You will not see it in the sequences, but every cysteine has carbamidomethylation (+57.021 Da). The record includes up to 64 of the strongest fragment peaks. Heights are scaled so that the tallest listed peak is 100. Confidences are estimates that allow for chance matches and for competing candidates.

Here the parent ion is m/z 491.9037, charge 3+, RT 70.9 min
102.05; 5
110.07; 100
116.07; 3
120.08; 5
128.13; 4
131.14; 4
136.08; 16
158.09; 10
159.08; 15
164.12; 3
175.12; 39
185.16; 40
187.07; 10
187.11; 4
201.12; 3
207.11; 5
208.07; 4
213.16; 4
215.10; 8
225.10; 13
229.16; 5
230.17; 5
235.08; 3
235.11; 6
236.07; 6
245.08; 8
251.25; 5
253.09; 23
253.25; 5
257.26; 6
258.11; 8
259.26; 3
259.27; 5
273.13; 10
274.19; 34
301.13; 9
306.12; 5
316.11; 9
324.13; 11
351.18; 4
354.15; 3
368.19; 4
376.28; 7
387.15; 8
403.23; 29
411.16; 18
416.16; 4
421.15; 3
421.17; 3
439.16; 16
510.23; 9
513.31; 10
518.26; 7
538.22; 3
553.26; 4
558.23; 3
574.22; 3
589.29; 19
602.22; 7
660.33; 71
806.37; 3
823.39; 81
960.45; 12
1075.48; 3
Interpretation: LVDADHYAADEVR 99%
Modified residues: none | Formula: C63H96N18O23 | Calculated mass: 1472.6896 Da | Error: -0.2 ppm | Explained intensity: 80% | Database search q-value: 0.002 | Protein match: Spectrin alpha (MGAL_10B045158, A0A8B6D810) | Taxon: Mytilus galloprovincialis
Ion assignments: 102.05 -> immonium E; 110.07 -> immonium H; 136.08 -> immonium Y; 158.09 -> y1-NH3; 159.08 -> int DA-CO; 175.12 -> y1; 185.16 -> a2; 187.07 -> int DA; 187.11 -> int VD-CO; 207.11 -> int YA-CO; 213.16 -> b2; 215.10 -> int VD; 225.10 -> int DH-CO; 235.11 -> int YA; 245.08 -> int DE; 253.09 -> int DH; 258.11 -> int AAD; 273.13 -> int HY-CO; 274.19 -> y2; 301.13 -> int HY; 316.11 -> int ADE; 324.13 -> int ADH; 387.15 -> int AADE; 403.23 -> y3; 416.16 -> int DHY; 439.16 -> int DADH; 518.26 -> y4; 589.29 -> y5; 660.33 -> y6; 806.37 -> y7-NH3; 823.39 -> y7; 960.45 -> y8; 1075.48 -> y9

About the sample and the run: Biological source: Mytilus galloprovincialis. Hemolymph pools centrifuged into hemocytes and serum; urea/thiourea/CHAPS lysis, acetone precipitation, TCEP/IAA, trypsin digestion; TMT-10plex labelling (5 control, 5 infected), high-pH reversed-phase fractionation into 8 fractions; nanoLC-MS/MS on LTQ-Orbitrap Elite. Recorded for this sample: run type: fraction series; material: hemocytes; tmt mix: 5 control and 5 Vibrio splendidus infected pools; fraction: high pH fraction 1. Enzymatic digestion was performed using trypsin. Run on LTQ Orbitrap Elite.